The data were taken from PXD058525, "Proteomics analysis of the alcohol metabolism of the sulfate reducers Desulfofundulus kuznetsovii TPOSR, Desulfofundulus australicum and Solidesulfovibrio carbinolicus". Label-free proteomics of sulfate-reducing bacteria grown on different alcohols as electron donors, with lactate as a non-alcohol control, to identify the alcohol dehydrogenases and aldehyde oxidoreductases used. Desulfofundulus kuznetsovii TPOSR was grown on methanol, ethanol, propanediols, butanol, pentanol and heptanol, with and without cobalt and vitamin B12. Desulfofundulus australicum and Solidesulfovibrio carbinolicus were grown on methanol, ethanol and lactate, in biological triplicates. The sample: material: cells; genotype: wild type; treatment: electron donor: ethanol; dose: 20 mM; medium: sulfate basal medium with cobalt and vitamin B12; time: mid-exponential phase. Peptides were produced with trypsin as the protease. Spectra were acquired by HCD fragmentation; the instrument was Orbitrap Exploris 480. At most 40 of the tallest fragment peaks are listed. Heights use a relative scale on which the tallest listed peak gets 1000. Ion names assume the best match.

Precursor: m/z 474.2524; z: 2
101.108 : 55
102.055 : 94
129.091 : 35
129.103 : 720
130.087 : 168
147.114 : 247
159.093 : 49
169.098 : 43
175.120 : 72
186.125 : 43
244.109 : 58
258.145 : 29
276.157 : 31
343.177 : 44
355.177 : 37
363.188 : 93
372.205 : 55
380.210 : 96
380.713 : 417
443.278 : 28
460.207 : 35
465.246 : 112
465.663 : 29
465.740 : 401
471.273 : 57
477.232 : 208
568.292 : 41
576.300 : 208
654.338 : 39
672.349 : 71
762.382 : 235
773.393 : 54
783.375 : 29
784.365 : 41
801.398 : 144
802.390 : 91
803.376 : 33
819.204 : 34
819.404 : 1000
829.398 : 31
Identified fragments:
147.114  y1 +K
276.157  y2 +E
363.188  y3 +S
477.232  y4 +N
576.300  y5 +V
762.382  y6 +W
819.404  y7 +G
186.125  b2 +KG
372.205  b3 +W
471.273  b4 +V
672.349  b6 +NS
801.398  b7 +E
129.103  y1-H2O
130.087  y1-NH3
258.145  y2-H2O
460.207  y4-NH3
169.098  b2-NH3
355.177  b3-NH3
568.292  b5-NH3
654.338  b6-H2O
783.375  b7-H2O
784.365  b7-NH3
101.108  a1
443.278  a4
773.393  a7
465.246  precursor-H2O++
465.740  precursor-NH3++
244.109  int(GW)
343.177  int(GWV)
102.055  E immonium
159.093  W immonium
Candidate: KGWVNSEK (confident, 99%)
Mods: none | Elemental formula: C42H66N12O13 | Calculated mass: 946.4872 Da | Mass error: +3.2 ppm | Intensity explained: 84% | Bond coverage: 7 of 7 | From protein: Ribonuclease H (rnhA, A0A4P6HMN7) | Position in protein: 96-103 | Neutral mass: 946.490 Da